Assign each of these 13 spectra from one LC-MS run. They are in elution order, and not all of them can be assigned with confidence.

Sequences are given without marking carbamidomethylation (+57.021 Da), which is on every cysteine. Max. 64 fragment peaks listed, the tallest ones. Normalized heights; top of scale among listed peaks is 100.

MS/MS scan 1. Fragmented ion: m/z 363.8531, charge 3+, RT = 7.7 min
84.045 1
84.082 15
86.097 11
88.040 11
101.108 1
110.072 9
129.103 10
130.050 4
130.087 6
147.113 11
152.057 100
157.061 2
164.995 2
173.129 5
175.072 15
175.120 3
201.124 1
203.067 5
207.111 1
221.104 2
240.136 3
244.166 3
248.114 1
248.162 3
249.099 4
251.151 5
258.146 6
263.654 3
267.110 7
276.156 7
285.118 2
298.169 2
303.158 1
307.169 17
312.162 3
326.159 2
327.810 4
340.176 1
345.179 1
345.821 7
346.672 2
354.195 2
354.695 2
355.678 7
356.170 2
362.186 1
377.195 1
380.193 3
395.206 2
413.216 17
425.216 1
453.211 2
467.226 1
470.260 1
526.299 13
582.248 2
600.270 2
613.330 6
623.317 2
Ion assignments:
- immonium E-H2O, 84.045
- immonium K-NH3, 84.082
- immonium L/I, 86.097
- immonium K, 101.108
- immonium H, 110.072
- y1-H2O, 129.103
- y1-NH3, 130.087
- y1, 147.113
- y3++, 207.111
- y2-H2O, 258.146
- y4++, 263.654
- y2, 276.156
- y5++, 307.169
- b3, 345.179
- int LHE-H2O, 362.186
- int LHE, 380.193
- y3-H2O, 395.206
- y3, 413.216
- int SLHE, 467.226
- y4, 526.299
- y5, 613.330
Best hit: SKEMSLHEK picked at isotope +1
Match probability: 99%

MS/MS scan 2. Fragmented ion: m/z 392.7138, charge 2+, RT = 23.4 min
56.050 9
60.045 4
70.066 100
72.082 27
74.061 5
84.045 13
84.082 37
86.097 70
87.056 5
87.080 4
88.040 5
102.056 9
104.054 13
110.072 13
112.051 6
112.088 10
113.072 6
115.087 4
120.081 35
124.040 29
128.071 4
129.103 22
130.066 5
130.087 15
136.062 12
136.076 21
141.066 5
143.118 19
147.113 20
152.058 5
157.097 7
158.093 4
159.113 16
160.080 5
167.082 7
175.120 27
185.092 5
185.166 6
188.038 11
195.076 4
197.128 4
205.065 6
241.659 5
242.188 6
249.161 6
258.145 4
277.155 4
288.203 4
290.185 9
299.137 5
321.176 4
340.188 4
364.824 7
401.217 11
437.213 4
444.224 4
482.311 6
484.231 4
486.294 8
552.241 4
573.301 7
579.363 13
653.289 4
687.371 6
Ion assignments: no ion series assigned
Best hit: unassigned

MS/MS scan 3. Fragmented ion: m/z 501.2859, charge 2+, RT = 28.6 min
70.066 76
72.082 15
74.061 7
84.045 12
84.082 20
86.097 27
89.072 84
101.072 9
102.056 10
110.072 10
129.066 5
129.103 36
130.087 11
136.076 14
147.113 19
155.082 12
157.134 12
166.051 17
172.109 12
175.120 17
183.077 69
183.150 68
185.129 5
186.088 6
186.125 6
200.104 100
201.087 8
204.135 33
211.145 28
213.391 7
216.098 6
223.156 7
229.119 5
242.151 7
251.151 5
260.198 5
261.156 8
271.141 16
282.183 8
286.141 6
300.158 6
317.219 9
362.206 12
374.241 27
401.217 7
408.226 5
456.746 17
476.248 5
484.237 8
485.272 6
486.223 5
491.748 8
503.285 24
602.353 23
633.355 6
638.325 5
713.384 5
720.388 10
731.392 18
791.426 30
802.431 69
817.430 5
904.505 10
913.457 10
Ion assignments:
- immonium P, 70.066
- immonium Q-NH3, 84.045
- immonium K-NH3, 84.082
- immonium L/I, 86.097
- immonium Q, 101.072
- y1-H2O, 129.103
- y1-NH3, 130.087
- y1, 147.113
- a2, 183.150
- b2, 211.145
- b3, 282.183
- y3, 362.206
- y6, 633.355
- y7, 720.388
- y8, 791.426
- y9, 904.505
Best hit: PLASASISQK
Match probability: 85%

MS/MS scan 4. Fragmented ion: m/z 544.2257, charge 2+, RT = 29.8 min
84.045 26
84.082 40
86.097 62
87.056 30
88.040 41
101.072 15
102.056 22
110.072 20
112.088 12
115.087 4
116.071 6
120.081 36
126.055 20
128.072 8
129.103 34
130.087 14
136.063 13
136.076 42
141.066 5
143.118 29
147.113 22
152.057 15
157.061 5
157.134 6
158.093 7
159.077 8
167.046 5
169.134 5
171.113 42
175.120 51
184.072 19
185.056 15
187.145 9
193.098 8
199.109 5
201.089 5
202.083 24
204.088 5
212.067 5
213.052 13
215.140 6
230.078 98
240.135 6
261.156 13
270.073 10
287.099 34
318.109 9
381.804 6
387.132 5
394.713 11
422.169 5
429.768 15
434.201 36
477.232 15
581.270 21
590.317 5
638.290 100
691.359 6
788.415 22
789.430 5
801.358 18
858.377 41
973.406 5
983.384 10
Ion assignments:
- a1, 87.056
- immonium D, 88.040
- immonium R-NH3, 112.088
- immonium F, 120.081
- immonium Y, 136.076
- y1-NH3, 158.093
- y1, 175.120
- a2, 202.083
- b2-H2O, 212.067
- b2-NH3, 213.052
- b2, 230.078
- b3-NH3, 270.073
- b3, 287.099
- y4, 434.201
- y5, 581.270
- y6, 638.290
- y7, 801.358
- y8, 858.377
- y9, 973.406
Best hit: NDGYGFGSDR
Match probability: 99%

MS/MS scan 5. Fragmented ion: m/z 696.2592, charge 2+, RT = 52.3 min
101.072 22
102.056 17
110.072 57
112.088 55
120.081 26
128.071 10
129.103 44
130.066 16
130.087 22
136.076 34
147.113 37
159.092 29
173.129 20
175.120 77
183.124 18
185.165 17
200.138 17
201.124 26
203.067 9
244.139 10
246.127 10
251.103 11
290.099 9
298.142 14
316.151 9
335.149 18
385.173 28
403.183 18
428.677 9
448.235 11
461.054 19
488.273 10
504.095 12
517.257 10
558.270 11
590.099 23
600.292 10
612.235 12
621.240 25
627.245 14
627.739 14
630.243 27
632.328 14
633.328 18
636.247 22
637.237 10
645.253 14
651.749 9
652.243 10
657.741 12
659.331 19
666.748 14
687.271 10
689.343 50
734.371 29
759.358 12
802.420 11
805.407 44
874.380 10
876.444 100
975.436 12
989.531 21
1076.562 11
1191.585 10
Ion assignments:
- immonium E, 102.056
- immonium R-NH3, 112.088
- immonium Y, 136.076
- y1, 175.120
- y2, 335.149
- y3, 448.235
- b3, 461.054
- y4-H2O, 517.257
- b4, 590.099
- y5, 632.328
- y6, 689.343
- y7, 802.420
Best hit: DYEEIGPSICR + an iron(III) ion in place of three protons (+52.911 Da) (site open)
Match probability: 90%

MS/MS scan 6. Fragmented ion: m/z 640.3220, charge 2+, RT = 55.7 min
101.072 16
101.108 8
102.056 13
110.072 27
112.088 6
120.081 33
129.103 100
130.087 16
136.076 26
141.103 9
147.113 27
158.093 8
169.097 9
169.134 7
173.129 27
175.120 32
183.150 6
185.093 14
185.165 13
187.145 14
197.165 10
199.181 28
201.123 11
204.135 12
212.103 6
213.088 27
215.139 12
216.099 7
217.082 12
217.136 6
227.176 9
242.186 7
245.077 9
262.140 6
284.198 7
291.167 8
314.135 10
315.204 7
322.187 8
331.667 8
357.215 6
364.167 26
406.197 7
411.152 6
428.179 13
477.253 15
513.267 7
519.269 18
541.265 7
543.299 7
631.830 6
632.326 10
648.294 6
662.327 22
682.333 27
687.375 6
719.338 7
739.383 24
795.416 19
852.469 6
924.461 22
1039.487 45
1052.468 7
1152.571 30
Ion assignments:
- immonium K, 101.108
- y1-H2O, 129.103
- y1-NH3, 130.087
- immonium Y, 136.076
- y1, 147.113
- a2, 185.093
- y2, 204.135
- b2, 213.088
- b3, 314.135
- y3, 364.167
- b4-NH3, 411.152
- b4, 428.179
- y4, 477.253
- a5, 513.267
- b5, 541.265
- y6, 739.383
- y7, 852.469
Best hit: PDTNIVYLCGK
Match probability: 99%

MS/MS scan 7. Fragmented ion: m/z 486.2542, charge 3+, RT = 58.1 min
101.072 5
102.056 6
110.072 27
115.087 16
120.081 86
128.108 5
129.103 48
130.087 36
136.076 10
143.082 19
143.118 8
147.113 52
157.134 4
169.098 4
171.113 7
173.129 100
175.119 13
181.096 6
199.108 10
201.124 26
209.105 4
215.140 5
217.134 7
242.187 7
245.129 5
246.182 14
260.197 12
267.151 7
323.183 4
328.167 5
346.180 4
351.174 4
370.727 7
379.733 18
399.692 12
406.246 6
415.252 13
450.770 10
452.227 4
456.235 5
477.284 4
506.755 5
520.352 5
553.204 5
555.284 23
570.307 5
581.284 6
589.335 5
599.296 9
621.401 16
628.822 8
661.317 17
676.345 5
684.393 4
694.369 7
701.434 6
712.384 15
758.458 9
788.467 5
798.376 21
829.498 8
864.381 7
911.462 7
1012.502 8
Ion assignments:
- immonium E, 102.056
- immonium H, 110.072
- immonium F, 120.081
- y1-H2O, 129.103
- y1-NH3, 130.087
- y1, 147.113
- int PT-CO, 171.113
- a2, 173.129
- int PT-H2O, 181.096
- int PT, 199.108
- b2, 201.124
- int TI, 215.140
- int FP-CO, 217.134
- int FP, 245.129
- y2, 246.182
- int FPT-H2O, 328.167
- int FPT, 346.180
- y7++, 399.692
- y8++, 456.235
- y9++, 506.755
- y10++, 555.284
- y11++, 628.822
- y6, 661.317
- y7, 798.376
- y8, 911.462
- y9, 1012.502
Best hit: SLFPTIHGNDEVK
Match probability: 99%

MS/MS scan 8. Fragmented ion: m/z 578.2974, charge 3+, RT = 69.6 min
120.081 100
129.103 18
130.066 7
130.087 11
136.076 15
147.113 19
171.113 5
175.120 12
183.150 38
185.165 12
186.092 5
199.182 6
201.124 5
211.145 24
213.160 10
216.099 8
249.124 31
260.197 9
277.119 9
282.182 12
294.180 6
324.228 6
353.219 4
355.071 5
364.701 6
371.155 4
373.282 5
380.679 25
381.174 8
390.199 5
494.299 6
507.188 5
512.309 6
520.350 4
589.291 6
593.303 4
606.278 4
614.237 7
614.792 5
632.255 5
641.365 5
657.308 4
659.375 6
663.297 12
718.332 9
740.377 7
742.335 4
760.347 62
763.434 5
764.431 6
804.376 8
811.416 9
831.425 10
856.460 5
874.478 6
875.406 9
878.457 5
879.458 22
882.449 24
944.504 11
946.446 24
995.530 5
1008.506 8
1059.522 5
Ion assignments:
- immonium F, 120.081
- y1-H2O, 129.103
- y1-NH3, 130.087
- y1, 147.113
- a2, 183.150
- int LS, 201.124
- b2, 211.145
- int SQ, 216.099
- int TF, 249.124
- b3, 324.228
- int PGSE, 371.155
- y7++, 380.679
- y3, 390.199
- b5-H2O, 494.299
- b5, 512.309
- y5, 606.278
- b6-H2O, 641.365
- b6, 659.375
- y6, 663.297
- y7-H2O, 742.335
- y7, 760.347
- b8-H2O, 856.460
Best hit: PLLSTFSQVPGSENEK
Match probability: 98%

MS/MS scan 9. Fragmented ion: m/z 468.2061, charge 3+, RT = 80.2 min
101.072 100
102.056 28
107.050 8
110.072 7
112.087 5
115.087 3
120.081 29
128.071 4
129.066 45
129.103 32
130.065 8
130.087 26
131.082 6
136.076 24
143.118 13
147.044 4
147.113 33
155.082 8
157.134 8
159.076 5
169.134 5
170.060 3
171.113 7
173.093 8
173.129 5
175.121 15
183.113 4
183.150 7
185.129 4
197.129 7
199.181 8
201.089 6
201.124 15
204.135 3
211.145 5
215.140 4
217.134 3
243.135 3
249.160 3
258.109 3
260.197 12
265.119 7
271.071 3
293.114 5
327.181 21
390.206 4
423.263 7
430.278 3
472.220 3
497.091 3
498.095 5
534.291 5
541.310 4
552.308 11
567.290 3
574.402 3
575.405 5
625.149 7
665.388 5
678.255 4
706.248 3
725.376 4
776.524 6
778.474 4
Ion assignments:
- a2, 101.072
- immonium E, 102.056
- b2, 129.066
- y1-H2O, 129.103
- y1-NH3, 130.087
- immonium Y, 136.076
- y1, 147.113
- int AE-CO, 173.093
- int AE, 201.089
- int IE-CO, 215.140
- int IE, 243.135
- b3, 258.109
- y2, 260.197
- int EY-CO, 265.119
- int EY, 293.114
- y3, 423.263
- b5, 497.091
- y4-H2O, 534.291
- y4, 552.308
- b6, 625.149
- y5, 665.388
- y6, 778.474
Best hit: GAEADQIIEYLK with an iron(III) ion in place of three protons (+52.911 Da); the site is not settled
Match probability: 90%

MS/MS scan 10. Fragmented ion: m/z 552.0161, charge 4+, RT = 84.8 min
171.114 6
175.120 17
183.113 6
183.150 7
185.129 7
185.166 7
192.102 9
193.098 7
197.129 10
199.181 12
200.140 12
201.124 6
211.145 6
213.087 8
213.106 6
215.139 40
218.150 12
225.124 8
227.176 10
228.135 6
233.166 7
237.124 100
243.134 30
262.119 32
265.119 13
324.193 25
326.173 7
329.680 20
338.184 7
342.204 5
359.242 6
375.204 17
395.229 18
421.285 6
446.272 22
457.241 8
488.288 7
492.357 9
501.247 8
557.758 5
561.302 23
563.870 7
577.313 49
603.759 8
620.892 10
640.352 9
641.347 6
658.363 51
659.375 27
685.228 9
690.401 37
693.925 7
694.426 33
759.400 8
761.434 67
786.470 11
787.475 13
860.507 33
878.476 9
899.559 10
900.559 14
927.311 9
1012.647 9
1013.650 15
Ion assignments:
- y2-H2O, 200.140
- y2-NH3, 201.124
- y2, 218.150
- y6++, 329.680
- y4-NH3, 457.241
- y5, 561.302
- y6-H2O, 640.352
- y6, 658.363
- y7, 759.400
- b8, 927.311
Best hit: AAYPDLENPPLLVTPSQQAK with an iron(III) ion in place of three protons (+52.911 Da) (unlocalised)
Match probability: 40%

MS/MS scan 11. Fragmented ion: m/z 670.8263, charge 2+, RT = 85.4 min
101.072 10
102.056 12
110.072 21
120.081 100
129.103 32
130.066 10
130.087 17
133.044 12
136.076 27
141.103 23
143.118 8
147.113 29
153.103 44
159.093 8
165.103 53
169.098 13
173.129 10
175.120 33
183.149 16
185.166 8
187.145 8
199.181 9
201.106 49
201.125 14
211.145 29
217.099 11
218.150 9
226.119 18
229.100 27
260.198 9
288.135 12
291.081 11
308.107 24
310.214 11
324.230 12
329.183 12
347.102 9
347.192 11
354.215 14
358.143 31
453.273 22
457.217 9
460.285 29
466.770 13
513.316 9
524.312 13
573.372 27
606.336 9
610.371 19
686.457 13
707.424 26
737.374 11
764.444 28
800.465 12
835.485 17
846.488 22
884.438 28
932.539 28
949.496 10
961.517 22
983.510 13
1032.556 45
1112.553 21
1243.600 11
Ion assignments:
- immonium E, 102.056
- immonium F, 120.081
- y1-H2O, 129.103
- y1-NH3, 130.087
- immonium C(cam), 133.044
- y1, 147.113
- a2, 201.106
- b2, 229.100
- y2, 260.198
- b3, 358.143
- b4, 457.217
- y5, 606.336
- y6, 737.374
- y7, 884.438
- y8, 983.510
- y9, 1112.553
- y10, 1243.600
Best hit: PMEVFMCSVLK
Match probability: 99%

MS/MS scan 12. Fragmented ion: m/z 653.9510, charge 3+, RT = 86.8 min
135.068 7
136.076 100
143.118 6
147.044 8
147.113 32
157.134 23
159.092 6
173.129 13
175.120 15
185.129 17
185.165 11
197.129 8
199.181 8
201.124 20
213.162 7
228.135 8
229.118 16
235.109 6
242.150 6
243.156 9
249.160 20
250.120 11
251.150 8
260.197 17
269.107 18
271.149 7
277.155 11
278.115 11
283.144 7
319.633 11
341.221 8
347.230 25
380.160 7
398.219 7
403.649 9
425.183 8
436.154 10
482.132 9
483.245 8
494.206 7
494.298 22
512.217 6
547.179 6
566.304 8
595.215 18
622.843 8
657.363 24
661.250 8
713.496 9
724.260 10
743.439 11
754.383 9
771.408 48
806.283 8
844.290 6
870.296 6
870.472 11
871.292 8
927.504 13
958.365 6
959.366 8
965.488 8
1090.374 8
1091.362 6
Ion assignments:
- immonium Y, 136.076
- y1, 147.113
- a2, 157.134
- int SI-CO, 173.129
- b2, 185.129
- int SI, 201.124
- int DL, 229.118
- int FS, 235.109
- int NY-CO, 250.120
- y2, 260.197
- int NY, 278.115
- y3, 347.230
- int NYF, 425.183
- y4, 494.298
- int NYFS, 512.217
- y5, 657.363
- y6-NH3, 754.383
- y6, 771.408
- b7, 870.296
- y7, 870.472
- y8, 927.504
- b9, 1090.374
Best hit: IAQDLEM[Oxidation]YGVNYFSIK, carrying an iron(III) ion in place of three protons (+52.911 Da) at an undetermined site
Match probability: 90%

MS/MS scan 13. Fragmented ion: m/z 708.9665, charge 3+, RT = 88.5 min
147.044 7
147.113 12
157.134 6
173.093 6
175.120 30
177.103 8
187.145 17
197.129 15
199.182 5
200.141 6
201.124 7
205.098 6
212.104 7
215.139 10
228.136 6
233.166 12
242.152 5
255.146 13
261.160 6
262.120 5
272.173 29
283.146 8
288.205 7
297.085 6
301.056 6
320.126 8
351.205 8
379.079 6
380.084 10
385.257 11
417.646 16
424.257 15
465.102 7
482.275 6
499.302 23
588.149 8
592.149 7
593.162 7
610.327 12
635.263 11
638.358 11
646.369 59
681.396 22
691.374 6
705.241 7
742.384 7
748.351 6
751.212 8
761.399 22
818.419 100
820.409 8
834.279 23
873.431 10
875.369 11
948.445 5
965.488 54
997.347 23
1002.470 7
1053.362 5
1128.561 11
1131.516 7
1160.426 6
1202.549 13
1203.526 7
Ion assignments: no ion series assigned
Best hit: no peptide assigned

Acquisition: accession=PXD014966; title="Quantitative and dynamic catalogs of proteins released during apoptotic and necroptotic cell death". Sampled organism(s): Homo sapiens. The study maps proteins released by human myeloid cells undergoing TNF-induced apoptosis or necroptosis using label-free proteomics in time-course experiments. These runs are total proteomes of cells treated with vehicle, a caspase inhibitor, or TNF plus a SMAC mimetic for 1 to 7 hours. Urea denaturation and sonication, DTT reduction, iodoacetamide alkylation, LysC/trypsin overnight digestion, C18 StageTip cleanup; label-free LC-MS/MS on Orbitrap instruments. Sample conditions: time: 3 h; method: label-free. The sample was digested using trypsin. Fragmentation was done with HCD.